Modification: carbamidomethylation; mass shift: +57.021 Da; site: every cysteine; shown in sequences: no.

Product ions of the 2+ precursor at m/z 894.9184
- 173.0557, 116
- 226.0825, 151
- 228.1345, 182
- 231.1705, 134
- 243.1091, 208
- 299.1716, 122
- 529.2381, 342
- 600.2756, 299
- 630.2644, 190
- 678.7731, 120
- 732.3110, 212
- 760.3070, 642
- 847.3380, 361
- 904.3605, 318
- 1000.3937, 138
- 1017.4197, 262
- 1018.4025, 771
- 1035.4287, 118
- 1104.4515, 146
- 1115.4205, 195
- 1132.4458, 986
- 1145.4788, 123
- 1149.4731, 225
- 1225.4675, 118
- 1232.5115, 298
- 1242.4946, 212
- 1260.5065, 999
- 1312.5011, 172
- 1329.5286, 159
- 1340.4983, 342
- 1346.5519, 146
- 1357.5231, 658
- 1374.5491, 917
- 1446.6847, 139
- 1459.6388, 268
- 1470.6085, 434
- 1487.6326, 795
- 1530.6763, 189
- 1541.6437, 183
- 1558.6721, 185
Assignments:
ion	m/z
y2 +VL	231.1705
b2 +DG	173.0557
b5 +AER	529.2381
b6 +A	600.2756
b7 +C	760.3070
b8 +S	847.3380
b9 +G	904.3605
b10 +N	1018.4025
b11 +N	1132.4458
b12 +Q	1260.5065
b13 +N	1374.5491
b14 +L	1487.6326
b15 +A	1558.6721
b3-18	226.0825
b10-18	1000.3937
b11-17	1115.4205
b12-18	1242.4946
b13-17	1357.5231
b13-18^2	678.7731
b14-17	1470.6085
b15-17	1541.6437
a7	732.3110
a11	1104.4515
a12	1232.5115
a13	1346.5519
a14	1459.6388
a15	1530.6763
int(NL)	228.1345
int(NQ)	243.1091
int(NLA)	299.1716
Suggested sequence: DGAERACSGNNQNLAVL [high]
Modifications: only the fixed ones
Formula: C70H117N25O28S
Mass error: +0.1 ppm
Bonds covered: 12 of 16
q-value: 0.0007
Protein's organism: Caenorhabditis elegans

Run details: The sample was sourced from Caenorhabditis elegans. Experimental condition: strain: syp-4::ha(ie29); gfp::cosa-1(meIs8); genotype: HA-tagged SYP-4, GFP-tagged COSA-1; material: meiotic nuclei from germline; time: young adult (48 hours after L1); medium: peptone-enriched nematode growth medium with E. coli OP50; treatment: bait: anti-HA antibody (SYP-4::HA); extract: anti-HA immunoprecipitation, in-gel digestion. Cleavage enzyme: chymotrypsin.